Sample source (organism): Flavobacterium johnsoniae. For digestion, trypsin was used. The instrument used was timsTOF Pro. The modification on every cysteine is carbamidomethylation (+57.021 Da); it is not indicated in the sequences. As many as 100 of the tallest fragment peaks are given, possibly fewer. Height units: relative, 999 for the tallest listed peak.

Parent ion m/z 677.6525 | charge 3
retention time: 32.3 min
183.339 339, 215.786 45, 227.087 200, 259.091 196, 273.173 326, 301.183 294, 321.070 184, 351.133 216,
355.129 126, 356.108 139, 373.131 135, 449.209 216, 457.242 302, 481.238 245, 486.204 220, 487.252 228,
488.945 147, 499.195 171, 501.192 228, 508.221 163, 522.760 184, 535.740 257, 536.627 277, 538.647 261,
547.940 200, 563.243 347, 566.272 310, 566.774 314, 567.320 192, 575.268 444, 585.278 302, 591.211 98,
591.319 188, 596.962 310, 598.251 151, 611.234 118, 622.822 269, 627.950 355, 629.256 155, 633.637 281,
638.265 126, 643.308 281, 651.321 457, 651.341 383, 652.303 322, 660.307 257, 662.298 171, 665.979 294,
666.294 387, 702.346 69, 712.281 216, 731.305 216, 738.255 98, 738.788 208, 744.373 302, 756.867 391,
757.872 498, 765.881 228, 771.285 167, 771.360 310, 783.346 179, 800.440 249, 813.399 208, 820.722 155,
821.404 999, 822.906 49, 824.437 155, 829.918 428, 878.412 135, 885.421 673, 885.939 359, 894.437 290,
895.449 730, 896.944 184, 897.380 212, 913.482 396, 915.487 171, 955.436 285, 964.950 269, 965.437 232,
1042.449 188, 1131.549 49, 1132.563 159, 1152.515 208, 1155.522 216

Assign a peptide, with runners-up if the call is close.
NEEQQTGLSMGGHTEITAK
Confidence: 0.99
Next best: none

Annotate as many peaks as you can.
913.48 → y9
457.24 → y9^2
522.76 → y10^2 +M
1131.55 → y11 +S
566.27 → y11^2
622.82 → y12^2 +L
651.32 → y13^2 +G
765.88 → y15^2 +QT
829.92 → y16^2 +Q
894.44 → y17^2 +E
373.13 → b3 +NEE
501.19 → b4 +Q
629.26 → b5 +Q
301.18 → y3-18
895.45 → y9-18
756.87 → y15-18^2
821.40 → y16-17^2
885.42 → y17-18^2
355.13 → b3-18
356.11 → b3-17
611.23 → b5-18
712.28 → b6-18
566.77 → y11^2 isotope

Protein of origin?
Acetyl-CoA C-acetyltransferase (SAMN05444388_104264, A0A1M5MQS3), residues 170 to 188; it is shared, with other genes numbering 1.

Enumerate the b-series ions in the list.
b3, b4 and b5.